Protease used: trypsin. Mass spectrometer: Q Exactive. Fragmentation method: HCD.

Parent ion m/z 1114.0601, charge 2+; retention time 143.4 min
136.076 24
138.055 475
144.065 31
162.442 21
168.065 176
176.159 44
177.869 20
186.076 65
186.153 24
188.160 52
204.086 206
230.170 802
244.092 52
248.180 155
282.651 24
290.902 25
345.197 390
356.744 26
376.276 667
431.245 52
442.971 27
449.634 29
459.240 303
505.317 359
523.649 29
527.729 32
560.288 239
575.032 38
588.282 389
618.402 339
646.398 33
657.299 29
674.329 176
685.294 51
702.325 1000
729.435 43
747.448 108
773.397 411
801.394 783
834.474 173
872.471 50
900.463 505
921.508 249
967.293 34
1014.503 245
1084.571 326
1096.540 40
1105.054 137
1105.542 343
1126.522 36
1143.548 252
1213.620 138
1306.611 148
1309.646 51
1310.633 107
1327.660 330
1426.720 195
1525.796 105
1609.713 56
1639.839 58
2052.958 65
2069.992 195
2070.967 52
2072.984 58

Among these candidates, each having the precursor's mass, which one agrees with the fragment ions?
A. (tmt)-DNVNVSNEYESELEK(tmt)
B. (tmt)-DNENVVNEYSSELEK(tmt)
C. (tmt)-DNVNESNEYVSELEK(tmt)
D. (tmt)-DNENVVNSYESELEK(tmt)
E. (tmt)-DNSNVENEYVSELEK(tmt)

It is B, (tmt)-DNENVVNEYSSELEK(tmt).

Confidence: 99%
Labelled peaks:
ion	m/z
Y immonium	136.076
whole tag	230.170
int(NE)	244.092
b(1)	345.197
y(1)	376.276
a(2)	431.245
b(2)	459.240
y(2)	505.317
a(3)	560.288
b(3)	588.282
y(3)	618.402
a(4)	674.329
b(4)-NH3	685.294
b(4)	702.325
y(4)-H2O	729.435
y(4)	747.448
a(5)	773.397
b(5)	801.394
y(5)	834.474
a(6)	872.471
b(6)	900.463
y(6)	921.508
b(7)	1014.503
y(7)	1084.571
prec-H2O++	1105.054
prec-NH3++	1105.542
b(8)-NH3	1126.522
b(8)	1143.548
y(8)	1213.620
b(9)	1306.611
y(9)-H2O	1309.646
y(9)-NH3	1310.633
y(9)	1327.660
y(10)	1426.720
y(11)	1525.796
b(12)	1609.713
y(12)	1639.839